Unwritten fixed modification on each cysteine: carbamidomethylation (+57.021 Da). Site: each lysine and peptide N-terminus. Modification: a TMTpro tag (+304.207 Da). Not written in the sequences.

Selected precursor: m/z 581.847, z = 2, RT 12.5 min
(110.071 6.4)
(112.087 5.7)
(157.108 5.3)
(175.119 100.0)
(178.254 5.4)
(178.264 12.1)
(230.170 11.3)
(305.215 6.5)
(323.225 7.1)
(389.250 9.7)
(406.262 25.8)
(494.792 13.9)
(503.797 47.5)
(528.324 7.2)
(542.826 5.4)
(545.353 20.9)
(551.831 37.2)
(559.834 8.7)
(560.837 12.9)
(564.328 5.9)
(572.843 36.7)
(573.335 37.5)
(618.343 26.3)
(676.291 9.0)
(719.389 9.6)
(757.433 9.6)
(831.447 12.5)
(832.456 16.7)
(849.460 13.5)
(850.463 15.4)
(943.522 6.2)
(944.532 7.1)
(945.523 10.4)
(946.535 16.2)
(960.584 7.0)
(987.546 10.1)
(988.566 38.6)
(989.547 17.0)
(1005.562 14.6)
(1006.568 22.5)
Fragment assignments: 175.12 is y1 +R | 545.35 is y4 +TIR | 757.43 is y6 +PD | 406.26 is b1 +T | 618.34 is b3 +PD | 719.39 is b4 +T | 988.57 is b6 +IR | 494.79 is b6 2+ | 157.11 is y1-H2O | 528.32 is y4-NH3 | 960.58 is a6 | 572.84 is precursor-H2O 2+ | 573.34 is precursor-NH3 2+ | 112.09 is Imm-R-NH3 | 305.22 is intact tag
Assignment: TPDTIRR
Est. probability: 70%
Close rivals: another sequence or form (prob. 30%)
Precursor neutral mass: 1161.679 Da

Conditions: Origin (species): Mus musculus. The sample: material: heart. Proteins were proteolysed with trypsin. Fragment spectra were generated by HCD and measured on Orbitrap Fusion Lumos.